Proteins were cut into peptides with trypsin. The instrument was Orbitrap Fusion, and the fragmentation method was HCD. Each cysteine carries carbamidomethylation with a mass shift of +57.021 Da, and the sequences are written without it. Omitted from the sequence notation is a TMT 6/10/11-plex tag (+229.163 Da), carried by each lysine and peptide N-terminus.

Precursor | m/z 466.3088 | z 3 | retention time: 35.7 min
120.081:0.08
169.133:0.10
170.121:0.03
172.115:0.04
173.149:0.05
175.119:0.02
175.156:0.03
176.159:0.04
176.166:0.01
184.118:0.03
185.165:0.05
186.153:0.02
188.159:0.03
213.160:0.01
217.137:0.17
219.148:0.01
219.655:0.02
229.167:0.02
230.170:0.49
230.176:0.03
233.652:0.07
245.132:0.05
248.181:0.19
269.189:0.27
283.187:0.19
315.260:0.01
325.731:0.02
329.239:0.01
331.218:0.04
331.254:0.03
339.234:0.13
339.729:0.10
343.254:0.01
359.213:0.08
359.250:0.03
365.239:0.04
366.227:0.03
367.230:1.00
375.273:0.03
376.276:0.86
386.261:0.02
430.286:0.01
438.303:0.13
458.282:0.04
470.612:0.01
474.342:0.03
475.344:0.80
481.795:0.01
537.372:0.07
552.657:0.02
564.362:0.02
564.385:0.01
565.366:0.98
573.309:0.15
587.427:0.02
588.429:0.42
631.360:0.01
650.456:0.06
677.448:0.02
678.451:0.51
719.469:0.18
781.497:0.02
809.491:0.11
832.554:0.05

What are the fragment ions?
| m/z | ion |
|---|---|
| 376.28 | y1 +K |
| 475.34 | y2 +V |
| 588.43 | y3 +L |
| 719.47 | y4 +M |
| 832.55 | y5 +L |
| 367.23 | b1 +H |
| 184.12 | b1 2+ |
| 233.65 | b2 2+ +V |
| 565.37 | b3 +V |
| 283.19 | b3 2+ |
| 678.45 | b4 +L |
| 339.73 | b4 2+ |
| 809.49 | b5 +M |
| 359.25 | y1-NH3 |
| 339.23 | a1 |
| 438.30 | a2 |
| 537.37 | a3 |
| 650.46 | a4 |
| 781.50 | a5 |
| 185.17 | int VL-CO |
| 213.16 | int VL |
| 217.14 | int LM-CO |
| 245.13 | int LM |
| 230.17 | whole tag |

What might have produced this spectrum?
1. HVVLMLVK (99%)